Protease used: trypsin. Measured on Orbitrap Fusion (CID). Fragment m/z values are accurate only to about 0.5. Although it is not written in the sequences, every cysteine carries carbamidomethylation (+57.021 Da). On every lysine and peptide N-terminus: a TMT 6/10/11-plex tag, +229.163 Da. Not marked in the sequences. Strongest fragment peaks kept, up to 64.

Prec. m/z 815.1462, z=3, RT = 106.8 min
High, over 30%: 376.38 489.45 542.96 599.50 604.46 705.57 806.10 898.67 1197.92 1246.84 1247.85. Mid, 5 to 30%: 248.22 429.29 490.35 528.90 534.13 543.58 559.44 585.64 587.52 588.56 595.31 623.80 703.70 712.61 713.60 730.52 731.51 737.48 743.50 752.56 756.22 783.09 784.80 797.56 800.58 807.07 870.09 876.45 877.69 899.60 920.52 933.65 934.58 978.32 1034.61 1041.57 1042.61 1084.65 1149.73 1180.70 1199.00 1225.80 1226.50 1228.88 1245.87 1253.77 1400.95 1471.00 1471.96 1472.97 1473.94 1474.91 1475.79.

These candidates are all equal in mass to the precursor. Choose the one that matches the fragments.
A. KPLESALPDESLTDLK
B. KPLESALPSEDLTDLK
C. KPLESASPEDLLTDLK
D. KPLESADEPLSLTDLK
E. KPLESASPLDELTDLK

The answer is KPLESALPSEDLTDLK, option B. Totals of matched b and y ions: 17 for A, 19 for B, 13 for C, 13 for D and 13 for E.

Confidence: very strong
Fragment ions: 376.38 [y1], 489.45 [y2], 490.35 [y2 M+1], 542.96 [b6++], 559.44 [a1], 587.52 [b1], 599.50 [b7++], 604.46 [y3], 623.80 [y9++], 705.57 [y4], 756.22 [b10++], 797.56 [b3], 800.58 [y5-H2O], 870.09 [b12++], 898.67 [a4], 933.65 [y6], 934.58 [y6 M+1], 978.32 [b14++], 1034.61 [b15++], 1084.65 [b6], 1149.73 [y8], 1180.70 [b7-NH3], 1197.92 [b7], 1199.00 [b7 M+1], 1228.88 [y9-H2O], 1246.84 [y9], 1247.85 [y9 M+1]